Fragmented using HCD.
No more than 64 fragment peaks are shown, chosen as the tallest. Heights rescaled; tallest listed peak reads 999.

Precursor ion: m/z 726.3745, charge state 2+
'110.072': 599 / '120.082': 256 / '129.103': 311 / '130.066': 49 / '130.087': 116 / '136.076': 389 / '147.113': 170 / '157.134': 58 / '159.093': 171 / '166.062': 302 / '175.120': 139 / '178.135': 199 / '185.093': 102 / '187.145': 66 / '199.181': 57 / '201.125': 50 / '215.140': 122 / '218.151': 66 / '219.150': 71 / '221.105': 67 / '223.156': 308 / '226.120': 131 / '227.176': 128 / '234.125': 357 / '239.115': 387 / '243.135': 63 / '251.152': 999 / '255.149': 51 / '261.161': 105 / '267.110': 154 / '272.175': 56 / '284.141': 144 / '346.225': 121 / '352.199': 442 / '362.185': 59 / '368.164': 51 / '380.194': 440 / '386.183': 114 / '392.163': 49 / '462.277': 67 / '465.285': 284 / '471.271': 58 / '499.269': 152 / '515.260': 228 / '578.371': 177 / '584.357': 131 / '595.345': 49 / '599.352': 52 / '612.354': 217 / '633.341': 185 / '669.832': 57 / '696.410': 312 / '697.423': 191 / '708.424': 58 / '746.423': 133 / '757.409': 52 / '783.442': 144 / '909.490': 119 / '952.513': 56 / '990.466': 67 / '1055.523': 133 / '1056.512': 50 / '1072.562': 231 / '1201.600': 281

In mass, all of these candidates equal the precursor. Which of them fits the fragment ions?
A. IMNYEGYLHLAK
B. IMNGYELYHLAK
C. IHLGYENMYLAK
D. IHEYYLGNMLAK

IHEYYLGNMLAK, labeled D. Ion types: b and y; matched: 3 for A, 3 for B, 5 for C and 12 for D.

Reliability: 0.99
Peak labels: 147.113: y1+, 218.151: y2+, 462.277: y4+, 633.341: y6+, 746.423: y7+, 909.490: y8+, 1072.562: y9+, 1201.600: y10+, 669.832: y11++, 251.152: b2+, 380.194: b3+, 990.466: b8+, 129.103: y1-H2O+, 130.087: y1-NH3+, 201.125: y2-NH3+, 1055.523: y9-NH3+, 362.185: b3-H2O+, 223.156: a2+, 352.199: a3+, 239.115: int HE-CO, 267.110: int HE, 110.072: imm. H, 136.076: imm. Y